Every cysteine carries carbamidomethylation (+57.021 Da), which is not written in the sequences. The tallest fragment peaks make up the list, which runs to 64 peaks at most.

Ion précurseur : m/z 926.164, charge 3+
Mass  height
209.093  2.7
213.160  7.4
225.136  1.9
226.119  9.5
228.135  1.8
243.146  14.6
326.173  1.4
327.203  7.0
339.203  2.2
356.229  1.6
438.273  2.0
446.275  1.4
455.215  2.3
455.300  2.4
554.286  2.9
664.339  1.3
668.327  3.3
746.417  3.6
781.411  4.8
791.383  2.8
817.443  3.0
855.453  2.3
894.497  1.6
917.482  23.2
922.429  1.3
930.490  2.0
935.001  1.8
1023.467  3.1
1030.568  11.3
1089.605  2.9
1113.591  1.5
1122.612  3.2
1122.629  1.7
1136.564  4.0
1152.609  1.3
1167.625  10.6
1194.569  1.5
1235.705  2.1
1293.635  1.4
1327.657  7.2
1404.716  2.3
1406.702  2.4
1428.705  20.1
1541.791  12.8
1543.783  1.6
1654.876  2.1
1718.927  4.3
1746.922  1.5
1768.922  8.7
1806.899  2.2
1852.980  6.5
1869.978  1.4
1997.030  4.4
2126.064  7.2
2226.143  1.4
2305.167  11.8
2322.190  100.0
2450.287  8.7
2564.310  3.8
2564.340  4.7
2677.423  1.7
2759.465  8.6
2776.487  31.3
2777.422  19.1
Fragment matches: 2322.190: y22, 2776.487: parent, 917.482: y10, 1428.705: y14, 243.146: int NK, 1541.791: y15, 2305.167: y22-NH3, 1030.568: y11, 1167.625: y12, 2450.287: y23, 1768.922: y17, 213.160: b2, 1327.657: y13, 2126.064: y20, 327.203: b3, 2564.340: y24, 1997.030: y19, 1718.927: a15, 746.417: y8, 668.327: int PVEEVN, 1122.612: b10, 554.286: int PVEEV, 455.300: b4, 855.453: y24³⁺, 455.215: int PVEE, 1654.876: y16, 1235.705: b11, 438.273: b4-NH3, 228.135: int LN, 2677.423: y25, 356.229: int LNK, 1746.922: b15, 446.275: y4, 326.173: int PVE
Rank 1: VLNKPVEEVNIITCHLGNGGSVSAIR (confidence 99%)
Elemental formula: C119H202N36O38S; Intensity explained: 76%; Backbone bonds with an ion: 16 of 25; From protein: Acetate kinase (ackA, A0ABD0BSG2); Position in protein: 196-221; Residues the ladder does not order: P5-V6, E8-V9, G17-N18, G19-V22, S23-R26

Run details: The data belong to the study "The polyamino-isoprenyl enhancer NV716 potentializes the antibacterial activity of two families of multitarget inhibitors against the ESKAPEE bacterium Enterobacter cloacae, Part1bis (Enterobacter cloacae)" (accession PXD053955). The analysed material came from Enterobacter cloacae. The sample: strain: ATCC 23355; material: cell lysate; extract: streptavidin enrichment of click-labelled proteins. Protease for the digest: trypsin. Spectra were acquired on Q Exactive Plus. The peak lists were processed by MaxQuant, which moves fragments of known charge to their 1+ m/z.